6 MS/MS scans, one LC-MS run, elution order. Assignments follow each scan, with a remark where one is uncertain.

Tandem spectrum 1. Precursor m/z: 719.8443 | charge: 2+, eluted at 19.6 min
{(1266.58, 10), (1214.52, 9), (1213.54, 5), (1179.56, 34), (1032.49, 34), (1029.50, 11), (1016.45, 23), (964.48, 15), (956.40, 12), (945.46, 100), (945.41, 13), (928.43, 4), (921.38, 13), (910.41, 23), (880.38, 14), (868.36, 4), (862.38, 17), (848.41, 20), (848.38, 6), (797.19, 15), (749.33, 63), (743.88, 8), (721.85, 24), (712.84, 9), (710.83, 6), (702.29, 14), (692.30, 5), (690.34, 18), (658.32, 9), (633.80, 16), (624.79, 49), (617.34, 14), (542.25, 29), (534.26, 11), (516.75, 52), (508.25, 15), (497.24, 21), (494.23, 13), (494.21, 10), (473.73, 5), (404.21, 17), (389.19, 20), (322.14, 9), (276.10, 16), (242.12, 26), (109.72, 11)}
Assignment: ATSFSPVTDEEQK (prob. 99%)
Formula: C61H95N15O25; Theoretical neutral mass: 1437.6624 Da; Precursor error: +8.1 ppm; Bonds covered: 7 of 12; Taxon: Chlamydomonas reinhardtii; Measured neutral mass: 1437.674 Da
Labelled peaks: 945.46 -> y8, 749.33 -> y6, 516.75 -> y9++, 624.79 -> y11-H2O++, 1179.56 -> y10, 1032.49 -> y9, 242.12 -> b3-H2O, 389.19 -> b4-H2O, 848.41 -> y7, 690.34 -> b7, 404.21 -> y3, 633.80 -> y11++, 494.23 -> b5, 1266.58 -> y11, 322.14 -> SFS internal, 710.83 -> precursor-H2O++, 928.43 -> y8-NH3

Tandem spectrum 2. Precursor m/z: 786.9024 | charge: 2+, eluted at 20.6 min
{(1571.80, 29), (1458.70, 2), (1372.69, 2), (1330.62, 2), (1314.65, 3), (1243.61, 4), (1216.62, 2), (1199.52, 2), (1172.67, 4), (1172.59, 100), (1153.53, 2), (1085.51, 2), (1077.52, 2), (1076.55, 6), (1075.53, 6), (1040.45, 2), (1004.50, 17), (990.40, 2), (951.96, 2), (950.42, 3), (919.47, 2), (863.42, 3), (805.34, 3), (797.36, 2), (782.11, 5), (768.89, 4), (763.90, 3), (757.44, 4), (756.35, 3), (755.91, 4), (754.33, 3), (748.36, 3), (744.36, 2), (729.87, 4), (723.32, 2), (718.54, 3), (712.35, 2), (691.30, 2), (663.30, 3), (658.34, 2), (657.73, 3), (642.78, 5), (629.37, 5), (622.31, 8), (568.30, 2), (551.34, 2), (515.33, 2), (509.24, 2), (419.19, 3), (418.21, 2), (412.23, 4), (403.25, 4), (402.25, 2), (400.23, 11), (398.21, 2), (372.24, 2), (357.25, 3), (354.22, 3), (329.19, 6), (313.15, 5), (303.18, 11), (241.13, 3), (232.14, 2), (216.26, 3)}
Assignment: LSGAAPASC(cam)QNLVAGR at M+1 (prob. 99%)
Formula: C64H110N22O22S; Theoretical neutral mass: 1570.7886 Da; Bonds covered: 12 of 15; Taxon: Chlamydomonas reinhardtii; Measured neutral mass: 1571.790 Da (M+1 peak)
Labelled peaks: 1172.59 -> y11, 1571.80 -> precursor, 1004.50 -> y9, 400.23 -> b5, 303.18 -> y3, 622.31 -> y12++, 329.19 -> b4, 1075.53 -> y10, 629.37 -> y6, 1243.61 -> y12, 729.87 -> y15++, 757.44 -> y7, 1314.65 -> y13, 1458.70 -> y15, 232.14 -> y2, 515.33 -> y5, 568.30 -> b7, 797.36 -> b9-H2O, 1040.45 -> b11-NH3, 1153.53 -> b12-NH3, 402.25 -> y4

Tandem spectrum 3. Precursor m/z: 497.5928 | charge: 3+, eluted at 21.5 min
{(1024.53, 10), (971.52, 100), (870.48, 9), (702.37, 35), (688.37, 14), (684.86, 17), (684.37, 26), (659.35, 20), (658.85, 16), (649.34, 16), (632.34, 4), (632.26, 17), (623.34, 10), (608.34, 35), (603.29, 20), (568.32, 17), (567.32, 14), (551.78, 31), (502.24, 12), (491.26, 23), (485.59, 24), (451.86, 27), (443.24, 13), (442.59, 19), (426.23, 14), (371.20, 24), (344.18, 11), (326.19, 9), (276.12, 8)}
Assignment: SSTLMTADKLGPGGR (prob. 99%)
Formula: C61H107N19O22S; Theoretical neutral mass: 1489.7559 Da; Precursor error: +0.5 ppm; Bonds covered: 7 of 14; Taxon: Chlamydomonas reinhardtii; Measured neutral mass: 1489.757 Da
Labelled peaks: 971.52 -> y10, 702.37 -> y14++, 608.34 -> y12++, 551.78 -> y11++, 371.20 -> b4-H2O, 659.35 -> y13++ 13C, 658.85 -> y13++, 443.24 -> y5, 502.24 -> b5-H2O, 870.48 -> y9, 276.12 -> b3

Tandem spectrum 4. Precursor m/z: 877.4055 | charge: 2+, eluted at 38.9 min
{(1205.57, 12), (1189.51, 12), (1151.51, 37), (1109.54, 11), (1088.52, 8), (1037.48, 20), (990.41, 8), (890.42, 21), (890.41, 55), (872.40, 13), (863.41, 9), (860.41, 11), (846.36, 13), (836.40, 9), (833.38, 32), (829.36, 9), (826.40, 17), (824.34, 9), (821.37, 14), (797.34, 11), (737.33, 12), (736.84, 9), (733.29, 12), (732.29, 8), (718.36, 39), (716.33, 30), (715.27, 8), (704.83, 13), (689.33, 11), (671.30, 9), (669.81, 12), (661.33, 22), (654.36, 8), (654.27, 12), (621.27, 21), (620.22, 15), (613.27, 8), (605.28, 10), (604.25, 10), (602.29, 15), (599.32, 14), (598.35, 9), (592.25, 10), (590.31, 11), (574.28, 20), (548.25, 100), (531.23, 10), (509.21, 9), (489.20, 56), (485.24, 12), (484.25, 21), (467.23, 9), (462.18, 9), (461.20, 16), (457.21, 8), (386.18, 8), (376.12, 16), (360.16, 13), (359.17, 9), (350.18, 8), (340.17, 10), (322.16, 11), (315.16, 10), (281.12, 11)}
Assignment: IMDEINFGN(deam)GLPEM(ox)R at M+1 (prob. 90%)
Formula: C74H117N19O26S2; Theoretical neutral mass: 1751.7859 Da; Bonds covered: 10 of 14; Taxon: Chlamydomonas reinhardtii; Measured neutral mass: 1752.796 Da (M+1 peak)
Labelled peaks: 548.25 -> y4, 489.20 -> b4, 890.41 -> y8, 718.36 -> y6, 1151.51 -> y10, 833.38 -> y7, 716.33 -> b6, 661.33 -> y5, 484.25 -> y4-CH4SO, 1037.48 -> y9, 376.12 -> MDE internal, 602.29 -> b5, 360.16 -> b3, 872.40 -> y8-H2O, 846.36 -> b7-NH3, 1205.57 -> b11, 322.16 -> y2, 531.23 -> y4-NH3, 863.41 -> b7, 654.36 -> y6-CH4SO

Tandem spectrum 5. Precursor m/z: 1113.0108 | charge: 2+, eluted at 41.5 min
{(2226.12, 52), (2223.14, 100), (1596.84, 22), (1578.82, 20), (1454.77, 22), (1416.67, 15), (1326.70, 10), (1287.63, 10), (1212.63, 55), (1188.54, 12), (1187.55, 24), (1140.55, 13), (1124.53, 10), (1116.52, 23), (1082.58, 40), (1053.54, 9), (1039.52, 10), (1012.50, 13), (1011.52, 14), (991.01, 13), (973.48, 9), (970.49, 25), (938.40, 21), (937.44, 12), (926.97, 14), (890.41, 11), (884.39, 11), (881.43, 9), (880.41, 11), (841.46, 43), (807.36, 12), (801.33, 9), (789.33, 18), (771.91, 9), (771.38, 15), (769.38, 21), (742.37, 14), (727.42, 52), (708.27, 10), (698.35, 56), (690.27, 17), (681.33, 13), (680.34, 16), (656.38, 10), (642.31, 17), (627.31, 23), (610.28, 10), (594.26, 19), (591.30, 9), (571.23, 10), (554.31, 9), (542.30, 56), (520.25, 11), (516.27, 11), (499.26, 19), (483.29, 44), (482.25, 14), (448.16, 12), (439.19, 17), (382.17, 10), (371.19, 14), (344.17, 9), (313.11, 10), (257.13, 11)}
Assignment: SGETAFDVMVADC(cam)GELPAGAAR at M+1 (prob. 85%)
Formula: C92H146N26O34S2; Theoretical neutral mass: 2222.9936 Da; Bonds covered: 6 of 21; Taxon: Chlamydomonas reinhardtii; Measured neutral mass: 2224.007 Da (M+1 peak)
Labelled peaks: 542.30 -> y6, 841.46 -> y9, 1187.55 -> y12, 1116.52 -> y11, 938.40 -> b9, 690.27 -> b7-H2O, 807.36 -> b8

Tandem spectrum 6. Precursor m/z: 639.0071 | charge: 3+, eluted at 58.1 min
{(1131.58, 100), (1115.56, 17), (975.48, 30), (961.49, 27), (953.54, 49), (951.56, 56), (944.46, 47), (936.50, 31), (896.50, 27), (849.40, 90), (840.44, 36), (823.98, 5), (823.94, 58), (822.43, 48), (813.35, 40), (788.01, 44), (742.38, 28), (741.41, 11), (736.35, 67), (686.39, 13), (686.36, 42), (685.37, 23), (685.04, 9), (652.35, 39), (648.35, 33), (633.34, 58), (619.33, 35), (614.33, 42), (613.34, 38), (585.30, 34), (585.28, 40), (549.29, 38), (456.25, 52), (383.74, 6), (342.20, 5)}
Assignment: AVGDELVVGLINDAEIMR at M+1 (prob. 80%)
Measured neutral mass: 1913.999 Da (M+1 peak)
Labelled peaks: 1131.58 -> y10, 456.25 -> LIND internal, 953.54 -> b10, 822.43 -> b9-H2O, 944.46 -> y8-NH3, 585.28 -> b6, 840.44 -> b9, 619.33 -> y5, 961.49 -> y8, 342.20 -> ELV internal

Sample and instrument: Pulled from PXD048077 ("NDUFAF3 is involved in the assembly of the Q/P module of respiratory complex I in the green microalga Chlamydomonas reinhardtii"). The specimen is from Chlamydomonas reinhardtii. Conditions of this sample: material: purified mitochondria; extract: immunoprecipitation eluate. The proteins underwent trypsin digestion. Analysis was carried out on Q Exactive.